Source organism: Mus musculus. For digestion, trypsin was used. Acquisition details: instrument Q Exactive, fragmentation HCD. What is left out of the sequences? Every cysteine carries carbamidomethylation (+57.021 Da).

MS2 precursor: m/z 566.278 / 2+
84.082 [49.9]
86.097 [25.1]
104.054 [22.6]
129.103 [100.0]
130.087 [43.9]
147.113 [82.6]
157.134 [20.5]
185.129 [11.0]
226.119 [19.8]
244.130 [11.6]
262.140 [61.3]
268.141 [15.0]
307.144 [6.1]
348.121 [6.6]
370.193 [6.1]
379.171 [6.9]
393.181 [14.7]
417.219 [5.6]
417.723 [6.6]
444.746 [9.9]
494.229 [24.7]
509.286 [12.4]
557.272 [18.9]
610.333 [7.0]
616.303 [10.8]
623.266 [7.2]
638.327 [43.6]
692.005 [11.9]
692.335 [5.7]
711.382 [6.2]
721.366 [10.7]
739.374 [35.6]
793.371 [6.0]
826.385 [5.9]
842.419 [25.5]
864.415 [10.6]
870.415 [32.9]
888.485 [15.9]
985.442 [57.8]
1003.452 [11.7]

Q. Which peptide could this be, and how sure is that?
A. [-17.0265]-QRAGLETMDK
Chance of being right: 0.99

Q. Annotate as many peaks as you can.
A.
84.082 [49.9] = imm. K-NH3
86.097 [25.1] = imm. L/I
104.054 [22.6] = imm. M
129.103 [100.0] = y1-H2O
130.087 [43.9] = y1-NH3
147.113 [82.6] = y1
157.134 [20.5] = ?
185.129 [11.0] = ?
226.119 [19.8] = ?
244.130 [11.6] = y2-H2O
262.140 [61.3] = y2
268.141 [15.0] = b2
307.144 [6.1] = ?
348.121 [6.6] = int TMD
370.193 [6.1] = b7++
379.171 [6.9] = b4-NH3
393.181 [14.7] = y3
417.219 [5.6] = ?
417.723 [6.6] = ?
444.746 [9.9] = ?
494.229 [24.7] = y4
509.286 [12.4] = b5
557.272 [18.9] = prec-H2O++
610.333 [7.0] = a6
616.303 [10.8] = ?
623.266 [7.2] = y5
638.327 [43.6] = b6
692.005 [11.9] = ?
692.335 [5.7] = ?
711.382 [6.2] = a7
721.366 [10.7] = b7-H2O
739.374 [35.6] = b7
793.371 [6.0] = y7
826.385 [5.9] = ?
842.419 [25.5] = a8
864.415 [10.6] = y8
870.415 [32.9] = b8
888.485 [15.9] = ?
985.442 [57.8] = b9
1003.452 [11.7] = ?

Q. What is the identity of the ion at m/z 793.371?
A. m/z 793.371 = y7; the last 7 residues (GLETMDK), charge 1+.

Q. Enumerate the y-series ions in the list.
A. y1, y2, y3, y4, y5, y7 and y8.

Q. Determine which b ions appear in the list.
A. b2, b5, b6, b7, b8 and b9.

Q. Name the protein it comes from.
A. Fatty-acid amide hydrolase 1 (Faah, O08914), residues 48 to 57.